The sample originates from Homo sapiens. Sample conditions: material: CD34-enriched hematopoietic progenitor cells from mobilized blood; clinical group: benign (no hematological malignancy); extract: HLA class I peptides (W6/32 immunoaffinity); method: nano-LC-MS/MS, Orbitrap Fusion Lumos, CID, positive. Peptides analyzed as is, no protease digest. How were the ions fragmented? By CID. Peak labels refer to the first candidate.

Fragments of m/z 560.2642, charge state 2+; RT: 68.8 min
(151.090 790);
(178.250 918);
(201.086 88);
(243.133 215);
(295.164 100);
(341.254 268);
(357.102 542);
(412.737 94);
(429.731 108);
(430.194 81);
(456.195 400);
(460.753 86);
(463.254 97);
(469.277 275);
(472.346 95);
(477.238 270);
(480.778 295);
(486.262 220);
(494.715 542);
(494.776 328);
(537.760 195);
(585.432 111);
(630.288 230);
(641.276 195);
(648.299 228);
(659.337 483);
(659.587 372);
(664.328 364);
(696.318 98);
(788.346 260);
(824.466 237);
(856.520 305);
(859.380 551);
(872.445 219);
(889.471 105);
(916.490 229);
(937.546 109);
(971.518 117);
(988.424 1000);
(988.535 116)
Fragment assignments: 641.28 b5, 788.35 b6, 859.38 b7, 430.19 b7++, 988.42 b8, 494.72 b8++, 243.13 y2-H2O
Likeliest peptide: KYAM(+15.99)MFAEL
Confidence in the match: 55%
Competing matches: KYAMM(+15.99)FAEL (prob. 45%)
Localization is not certain.
From protein: E3 ubiquitin-protein ligase HUWE1 (HUWE1, Q7Z6Z7) | Protein's organism: Homo sapiens | Observed mass: 1118.514 Da